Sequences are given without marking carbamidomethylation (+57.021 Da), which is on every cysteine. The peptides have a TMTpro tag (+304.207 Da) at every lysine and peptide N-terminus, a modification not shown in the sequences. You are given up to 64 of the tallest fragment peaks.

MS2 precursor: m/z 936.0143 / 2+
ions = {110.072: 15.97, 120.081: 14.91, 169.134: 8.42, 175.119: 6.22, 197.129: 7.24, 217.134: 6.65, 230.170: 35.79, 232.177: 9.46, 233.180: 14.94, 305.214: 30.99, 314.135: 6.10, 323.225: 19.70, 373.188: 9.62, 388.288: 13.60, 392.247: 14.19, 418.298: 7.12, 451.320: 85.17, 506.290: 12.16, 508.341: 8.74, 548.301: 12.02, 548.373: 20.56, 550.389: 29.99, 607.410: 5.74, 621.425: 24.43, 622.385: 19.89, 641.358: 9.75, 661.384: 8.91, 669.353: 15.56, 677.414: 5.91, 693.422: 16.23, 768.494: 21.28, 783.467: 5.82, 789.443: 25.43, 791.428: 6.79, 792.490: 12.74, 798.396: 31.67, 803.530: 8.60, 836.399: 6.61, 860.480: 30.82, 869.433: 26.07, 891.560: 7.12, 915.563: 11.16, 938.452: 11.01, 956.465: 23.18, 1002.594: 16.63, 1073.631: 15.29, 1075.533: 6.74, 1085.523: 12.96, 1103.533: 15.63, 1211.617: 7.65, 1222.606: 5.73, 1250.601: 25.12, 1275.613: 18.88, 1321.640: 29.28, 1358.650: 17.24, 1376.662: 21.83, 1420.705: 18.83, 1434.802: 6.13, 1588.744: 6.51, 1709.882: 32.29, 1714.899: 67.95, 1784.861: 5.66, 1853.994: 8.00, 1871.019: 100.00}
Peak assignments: 120.081 (imm F); 305.214 (intact tag); 392.247 (b(1)); 451.320 (y(1)); 506.290 (b(2)); 550.389 (y(2)); 621.425 (y(3)); 641.358 (a(3)); 669.353 (b(3)); 768.494 (y(4)); 798.396 (b(4)); 869.433 (b(5)); 915.563 (y(5)); 938.452 (b(6)-H2O); 956.465 (b(6)); 1002.594 (y(6)); 1073.631 (y(7)); 1075.533 (a(7)); 1085.523 (b(7)-H2O); 1103.533 (b(7)); 1222.606 (a(8)); 1250.601 (b(8)); 1321.640 (b(9)); 1420.705 (b(10)); 1871.019 (p)
Best candidate: SNYEASFFAVK
ID confidence: 0.99
PTMs: only the fixed ones
Theoretical neutral mass: 1870.0122 Da
Error: +1.0 ppm
Bond coverage: 10 of 10
Species: Python bivittatus
Measured neutral mass: 1870.014 Da
Stretches of unproven order: none

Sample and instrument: The origin of the sample is Python bivittatus. The sample: material: heart ventricle tissue; mixed: pooled feeding timepoints (TMT multiplex). Proteins were cut into peptides with trypsin. Note that the instrument was Q Exactive HF-X. Fragments with a clear isotope pattern were recalculated as singly charged ions.